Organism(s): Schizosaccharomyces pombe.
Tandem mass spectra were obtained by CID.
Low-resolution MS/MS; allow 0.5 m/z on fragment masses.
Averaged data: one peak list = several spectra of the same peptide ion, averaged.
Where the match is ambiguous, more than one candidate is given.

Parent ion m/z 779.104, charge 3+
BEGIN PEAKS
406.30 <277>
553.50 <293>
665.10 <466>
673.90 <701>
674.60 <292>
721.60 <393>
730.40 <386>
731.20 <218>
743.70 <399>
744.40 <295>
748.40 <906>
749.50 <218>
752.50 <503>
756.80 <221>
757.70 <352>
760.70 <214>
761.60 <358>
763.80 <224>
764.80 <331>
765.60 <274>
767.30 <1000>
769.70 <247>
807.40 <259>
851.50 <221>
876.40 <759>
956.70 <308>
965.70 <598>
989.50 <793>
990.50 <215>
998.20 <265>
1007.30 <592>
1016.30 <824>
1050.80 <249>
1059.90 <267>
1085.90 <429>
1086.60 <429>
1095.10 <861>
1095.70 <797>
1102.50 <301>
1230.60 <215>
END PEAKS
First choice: HLLSSVGIGQIQILQNDLTSAK
Match confidence: 0.99
Chemical formula: C102H175N29O33
Theoretical neutral mass: 2334.2907 Da
Matched intensity: 53%
Protein: Tetratricopeptide repeat protein 1 (tpr1, O42668)
Protein positions: 359-380
Organism: Schizosaccharomyces pombe
Order taken from the database: H1-I8, G9-I11, D17-L18
Labelled peaks: y4 at 406.30, b11^2 at 553.50, b13^2 at 673.90, b14^2 at 730.40, y7 at 748.40, y7 M+1 at 749.50, y14^2 at 764.80, b8 at 807.40, b16^2 at 851.50, y8 at 876.40, b18-18^2 at 956.70, b18^2 at 965.70, y9 at 989.50, y9 M+1 at 990.50, b19^2 at 1016.30, b20-18^2 at 1050.80, b20^2 at 1059.90, b21^2 at 1095.10, y10 at 1102.50, y11 at 1230.60